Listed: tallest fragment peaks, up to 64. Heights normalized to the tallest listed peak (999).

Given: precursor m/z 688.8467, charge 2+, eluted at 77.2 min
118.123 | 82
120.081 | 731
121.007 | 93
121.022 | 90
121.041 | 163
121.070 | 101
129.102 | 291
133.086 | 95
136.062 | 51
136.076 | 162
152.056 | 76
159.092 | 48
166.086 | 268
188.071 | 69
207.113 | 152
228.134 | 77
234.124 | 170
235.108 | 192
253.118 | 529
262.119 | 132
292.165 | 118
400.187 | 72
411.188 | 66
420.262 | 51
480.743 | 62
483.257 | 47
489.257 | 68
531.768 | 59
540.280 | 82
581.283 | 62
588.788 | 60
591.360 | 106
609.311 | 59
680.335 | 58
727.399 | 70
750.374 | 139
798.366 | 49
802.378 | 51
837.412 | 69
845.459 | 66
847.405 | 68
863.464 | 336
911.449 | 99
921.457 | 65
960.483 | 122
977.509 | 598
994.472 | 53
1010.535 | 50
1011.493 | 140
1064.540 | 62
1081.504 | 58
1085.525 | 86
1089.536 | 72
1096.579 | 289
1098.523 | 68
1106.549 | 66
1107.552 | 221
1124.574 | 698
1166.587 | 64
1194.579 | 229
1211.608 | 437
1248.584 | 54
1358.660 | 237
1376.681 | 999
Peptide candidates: {"KYKNSEINFSF": 0.99}
PTMs: none
Chemical formula: C64H93N15O19
Calculated mass: 1375.6772 Da
Precursor error: +1.2 ppm
Intensity explained: 69%
Bond coverage: 8 of 10
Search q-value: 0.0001
Protein match: Protein phosphatase Mn(2+)-dependent 1K (PPM1K, Q8N3J5)
Location: 351-361
Observed mass: 1375.679 Da
Order not shown by the fragments: N4-E6
Matched peaks:
120.081,Imm-F
136.076,Imm-Y
166.086,y1
228.134,internal IN
234.124,internal NF-CO
235.108,y2-H2O
253.118,y2
262.119,internal NF
292.165,b2
400.187,y3
420.262,b3
480.743,b8-NH3++
489.257,b8++
680.335,precursor-NH3++
750.374,b6
845.459,b7-H2O
863.464,b7
960.483,b8-NH3
977.509,b8
1085.525,y9
1096.579,a9
1107.552,b9-NH3
1124.574,b9
1194.579,b10-NH3
1211.608,b10
1248.584,y10
1376.681,precursor

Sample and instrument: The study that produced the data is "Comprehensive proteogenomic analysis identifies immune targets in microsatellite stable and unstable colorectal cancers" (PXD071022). Organism: Homo sapiens. These peptides were analyzed without prior protease digestion. Instrument of acquisition: Orbitrap Ascend.